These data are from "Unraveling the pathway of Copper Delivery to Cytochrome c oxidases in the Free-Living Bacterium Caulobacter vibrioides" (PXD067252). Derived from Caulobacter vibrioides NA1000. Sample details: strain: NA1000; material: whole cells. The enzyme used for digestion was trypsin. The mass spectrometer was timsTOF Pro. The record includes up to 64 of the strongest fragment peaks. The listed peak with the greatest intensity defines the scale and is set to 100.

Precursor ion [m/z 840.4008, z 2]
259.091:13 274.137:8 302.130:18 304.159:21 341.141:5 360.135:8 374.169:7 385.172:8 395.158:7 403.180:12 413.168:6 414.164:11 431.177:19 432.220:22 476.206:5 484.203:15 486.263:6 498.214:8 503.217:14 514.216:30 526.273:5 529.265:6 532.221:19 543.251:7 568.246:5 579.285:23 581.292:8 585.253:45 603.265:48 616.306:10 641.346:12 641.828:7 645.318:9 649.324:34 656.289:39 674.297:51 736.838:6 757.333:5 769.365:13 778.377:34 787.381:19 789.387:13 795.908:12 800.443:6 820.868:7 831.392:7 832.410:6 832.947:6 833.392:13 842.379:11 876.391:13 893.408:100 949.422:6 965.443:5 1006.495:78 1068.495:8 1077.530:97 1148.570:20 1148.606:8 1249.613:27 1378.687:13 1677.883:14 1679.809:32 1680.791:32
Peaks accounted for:
ion	m/z
y2	304.159
y3	432.220
y4	579.285
y6	778.377
y7	893.408
y8	1006.495
y9	1077.530
y10	1148.570
y11	1249.613
b3	302.130
b4	431.177
b5	532.221
b6	603.265
b7	674.297
b8	787.381
y7-NH3	876.391
y11-H2O++	616.306
b4-H2O	413.168
b5-H2O	514.216
b6-H2O	585.253
b7-H2O	656.289
b8-H2O	769.365
a3	274.137
a4	403.180
p-H2O++	831.392
int(EE)	259.091
Leading candidate: TAEETAAIDQAFQER
Est. probability: 0.99
PTMs: none | Precursor error: +4.3 ppm | Matched intensity: 67% | Observed mass: 1678.787 Da